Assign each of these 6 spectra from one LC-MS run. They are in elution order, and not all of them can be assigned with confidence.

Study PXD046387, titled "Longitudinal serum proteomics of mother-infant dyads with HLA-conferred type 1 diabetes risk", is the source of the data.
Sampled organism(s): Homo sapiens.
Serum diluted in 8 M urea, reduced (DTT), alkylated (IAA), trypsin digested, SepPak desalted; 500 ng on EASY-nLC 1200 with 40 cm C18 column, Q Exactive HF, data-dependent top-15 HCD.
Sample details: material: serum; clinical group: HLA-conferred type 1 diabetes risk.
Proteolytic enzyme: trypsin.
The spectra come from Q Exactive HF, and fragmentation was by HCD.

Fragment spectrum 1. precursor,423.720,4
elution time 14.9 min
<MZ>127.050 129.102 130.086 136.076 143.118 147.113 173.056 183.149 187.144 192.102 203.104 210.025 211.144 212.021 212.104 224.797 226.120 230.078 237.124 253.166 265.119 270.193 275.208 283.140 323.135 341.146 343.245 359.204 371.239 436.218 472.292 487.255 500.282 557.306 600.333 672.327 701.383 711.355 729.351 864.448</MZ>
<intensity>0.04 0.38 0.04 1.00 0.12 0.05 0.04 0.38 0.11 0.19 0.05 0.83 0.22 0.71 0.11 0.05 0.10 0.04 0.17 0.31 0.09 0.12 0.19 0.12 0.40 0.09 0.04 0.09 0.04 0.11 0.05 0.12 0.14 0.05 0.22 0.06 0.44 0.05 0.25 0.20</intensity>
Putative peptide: LRTEGDGVYTLN[-17.0265]DKK
How sure: 0.75
Not ruled out: none found
Annotated peaks: 129.10 y1-H2O, 130.09 y1-NH3, 136.08 imm. Y, 147.11 y1, 173.06 GD internal, 230.08 GDG internal, 237.12 YT-CO internal, 253.17 b2-NH3, 265.12 YT internal, 270.19 b2, 275.21 y2, 341.15 N[-17.0265]DK internal, 343.25 a3, 371.24 b3, 487.26 y4, 500.28 b4, 557.31 b5, 600.33 y5, 672.33 b6, 701.38 y6, 729.35 b7, 864.45 y7

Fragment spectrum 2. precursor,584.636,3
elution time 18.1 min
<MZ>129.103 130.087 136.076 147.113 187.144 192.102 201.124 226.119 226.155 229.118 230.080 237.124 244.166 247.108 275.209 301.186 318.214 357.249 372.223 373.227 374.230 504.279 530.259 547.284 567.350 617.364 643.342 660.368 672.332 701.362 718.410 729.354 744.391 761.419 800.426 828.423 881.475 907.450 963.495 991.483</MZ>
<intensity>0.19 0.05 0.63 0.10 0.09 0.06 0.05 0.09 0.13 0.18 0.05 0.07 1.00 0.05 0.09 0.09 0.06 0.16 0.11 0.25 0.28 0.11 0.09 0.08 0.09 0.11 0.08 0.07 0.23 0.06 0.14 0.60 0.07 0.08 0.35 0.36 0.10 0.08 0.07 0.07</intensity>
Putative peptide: LRTEGDGVYTLNDK[+43.0058]K
How sure: 0.90
Not ruled out: none found
Annotated peaks: 129.10 y1-H2O, 130.09 y1-NH3, 136.08 imm. Y, 147.11 y1, 301.19 y2-NH3, 318.21 y2, 530.26 y4-NH3, 547.28 y4, 643.34 y5-NH3, 660.37 y5, 672.33 b6, 701.36 a7, 729.35 b7, 744.39 y6-NH3, 761.42 y6, 800.43 a8, 828.42 b8, 907.45 y7-NH3, 963.50 a9, 991.48 b9

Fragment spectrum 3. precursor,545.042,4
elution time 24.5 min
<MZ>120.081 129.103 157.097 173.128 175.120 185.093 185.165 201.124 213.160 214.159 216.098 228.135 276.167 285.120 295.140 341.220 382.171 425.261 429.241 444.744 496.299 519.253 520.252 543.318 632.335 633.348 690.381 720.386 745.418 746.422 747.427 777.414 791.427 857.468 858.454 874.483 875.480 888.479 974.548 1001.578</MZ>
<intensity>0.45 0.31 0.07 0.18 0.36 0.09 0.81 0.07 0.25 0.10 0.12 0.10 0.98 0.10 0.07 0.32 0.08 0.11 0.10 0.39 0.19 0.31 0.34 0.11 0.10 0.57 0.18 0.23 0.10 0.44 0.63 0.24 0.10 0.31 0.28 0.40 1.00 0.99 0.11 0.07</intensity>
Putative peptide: KVDLSFSPSQSLPASHAHLR
How sure: 0.99
Not ruled out: none found
Annotated peaks: 120.08 imm. F, 175.12 y1, 425.26 y3, 444.74 y8²⁺, 496.30 y4, 543.32 b5, 690.38 b6, 720.39 y6, 777.41 b7, 791.43 y7, 888.48 y8

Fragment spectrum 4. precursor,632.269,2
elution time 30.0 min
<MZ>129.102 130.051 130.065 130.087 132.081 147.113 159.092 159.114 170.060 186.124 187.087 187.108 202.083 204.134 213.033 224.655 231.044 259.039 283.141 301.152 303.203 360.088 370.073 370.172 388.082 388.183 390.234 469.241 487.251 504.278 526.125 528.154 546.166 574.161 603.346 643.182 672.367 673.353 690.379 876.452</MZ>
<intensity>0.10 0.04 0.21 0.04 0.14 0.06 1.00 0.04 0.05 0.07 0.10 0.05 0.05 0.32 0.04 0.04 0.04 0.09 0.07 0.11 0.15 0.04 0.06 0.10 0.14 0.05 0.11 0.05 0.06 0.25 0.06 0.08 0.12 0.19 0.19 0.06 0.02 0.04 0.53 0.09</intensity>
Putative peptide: C[+39.9949]DEWSVNSVGK
How sure: 0.75
Not ruled out: none found
Annotated peaks: 129.10 y1-H2O, 130.09 y1-NH3, 147.11 y1, 159.09 imm. W, 186.12 y2-H2O, 187.11 y2-NH3, 202.08 NS internal, 204.13 y2, 231.04 a2, 259.04 b2, 283.14 SVN-H2O internal, 301.15 SVN internal, 303.20 y3, 360.09 a3, 370.07 b3-H2O, 388.08 b3, 388.18 SVNS internal, 390.23 y4, 487.25 y5-NH3, 504.28 y5, 546.17 a4, 574.16 b4, 603.35 y6, 643.18 b5-H2O, 672.37 y7-H2O, 673.35 y7-NH3, 690.38 y7, 876.45 y8

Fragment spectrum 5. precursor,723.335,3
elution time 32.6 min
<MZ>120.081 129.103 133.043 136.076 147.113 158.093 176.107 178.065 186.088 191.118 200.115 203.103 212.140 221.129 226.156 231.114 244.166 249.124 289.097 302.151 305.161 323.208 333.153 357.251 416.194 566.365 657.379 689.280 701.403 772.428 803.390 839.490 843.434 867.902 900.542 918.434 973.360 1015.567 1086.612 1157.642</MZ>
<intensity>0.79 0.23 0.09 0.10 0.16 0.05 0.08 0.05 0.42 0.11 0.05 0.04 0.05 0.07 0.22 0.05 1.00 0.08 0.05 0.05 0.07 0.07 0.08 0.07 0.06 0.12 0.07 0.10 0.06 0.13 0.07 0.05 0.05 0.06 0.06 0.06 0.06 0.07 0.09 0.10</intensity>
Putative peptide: [+43.0058]-AAFTEC[+57.0215]C[+57.0215]QAADKAAC[+57.0215]LLPK
How sure: 0.85
Not ruled out: none found
Annotated peaks: 120.08 imm. F, 129.10 y1-H2O, 133.04 imm. C(cam), 147.11 y1, 158.09 a2, 186.09 b2, 221.13 FT-CO internal, 226.16 y2-H2O, 231.11 FT-H2O internal, 244.17 y2, 249.12 FT internal, 289.10 C[+57.0215]Q internal, 305.16 a3, 333.15 b3, 357.25 y3, 416.19 b4-H2O, 701.40 y6, 772.43 y7, 803.39 y14²⁺, 867.90 y15²⁺, 900.54 y8, 918.43 y16²⁺, 1015.57 y9, 1086.61 y10, 1157.64 y11

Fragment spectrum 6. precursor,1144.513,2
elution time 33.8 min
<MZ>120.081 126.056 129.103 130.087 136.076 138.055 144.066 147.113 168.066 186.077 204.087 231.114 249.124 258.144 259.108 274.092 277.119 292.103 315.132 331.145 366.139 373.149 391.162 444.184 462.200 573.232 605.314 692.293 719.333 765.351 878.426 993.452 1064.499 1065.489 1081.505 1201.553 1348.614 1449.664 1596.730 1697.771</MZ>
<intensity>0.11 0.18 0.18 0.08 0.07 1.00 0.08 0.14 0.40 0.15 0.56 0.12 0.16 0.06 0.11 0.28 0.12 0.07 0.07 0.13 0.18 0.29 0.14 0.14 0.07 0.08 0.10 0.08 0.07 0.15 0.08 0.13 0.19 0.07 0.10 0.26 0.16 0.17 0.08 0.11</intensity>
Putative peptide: EFNAETFTFHADIC[+57.0215]TLS[+27.9949]EK
How sure: 0.65
Not ruled out: EFNAETFTFHADIC[+57.0215]T[+27.9949]LSEK (0.25)
Too few site-determining ions to place the modification firmly.
Annotated peaks, taking the likeliest candidate: 120.08 imm. F, 129.10 y1-H2O, 130.09 y1-NH3, 147.11 y1, 249.12 a2, 258.14 y2-H2O, 259.11 b2-H2O, 277.12 b2, 315.13 NAE internal, 373.15 b3-H2O, 391.16 b3, 444.18 b4-H2O, 462.20 b4, 573.23 b5-H2O, 605.31 y5, 692.29 b6, 765.35 y6, 878.43 y7, 993.45 y8, 1064.50 y9, 1201.55 y10, 1348.61 y11, 1449.66 y12, 1596.73 y13, 1697.77 y14